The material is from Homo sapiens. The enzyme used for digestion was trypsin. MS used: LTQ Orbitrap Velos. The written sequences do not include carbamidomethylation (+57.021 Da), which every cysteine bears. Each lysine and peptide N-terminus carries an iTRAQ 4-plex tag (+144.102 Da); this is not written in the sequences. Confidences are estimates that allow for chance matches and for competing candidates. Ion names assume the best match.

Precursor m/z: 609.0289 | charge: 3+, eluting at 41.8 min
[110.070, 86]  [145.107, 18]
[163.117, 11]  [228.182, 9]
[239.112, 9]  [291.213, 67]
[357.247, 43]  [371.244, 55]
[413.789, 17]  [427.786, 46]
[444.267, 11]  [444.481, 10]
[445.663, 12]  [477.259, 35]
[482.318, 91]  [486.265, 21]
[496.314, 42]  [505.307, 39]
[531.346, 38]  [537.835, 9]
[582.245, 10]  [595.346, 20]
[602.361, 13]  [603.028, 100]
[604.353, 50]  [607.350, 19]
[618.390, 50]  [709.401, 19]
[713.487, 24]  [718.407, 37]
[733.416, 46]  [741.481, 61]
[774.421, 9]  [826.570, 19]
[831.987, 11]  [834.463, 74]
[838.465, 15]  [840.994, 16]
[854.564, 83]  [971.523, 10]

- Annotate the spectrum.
  291.213 -> y1; 505.307 -> y3; 618.390 -> y4; 733.416 -> y5; 834.463 -> y6; 971.523 -> y7; 486.265 -> y7^2; 531.346 -> b2; 741.481 -> b4; 371.244 -> b4^2; 854.564 -> b5; 427.786 -> b5^2; 496.314 -> b6^2; 604.353 -> b8^2; 718.407 -> b10^2; 477.259 -> y7-H2O^2; 537.835 -> b7-H2O^2; 595.346 -> b8-H2O^2; 709.401 -> b10-H2O^2; 713.487 -> a4; 826.570 -> a5; 603.028 -> precursor-H2O^3; 239.112 -> internal HT; 110.070 -> immonium H; 145.107 -> tag ion

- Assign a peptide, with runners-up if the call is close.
  NKPILHTDLDVK (secure, 99%)

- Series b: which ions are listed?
  b2, b4, b5, b6, b8 and b10.

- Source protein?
  CCR4-NOT transcription complex subunit 1 (CNOT1, A5YKK6), residues 1207 to 1218.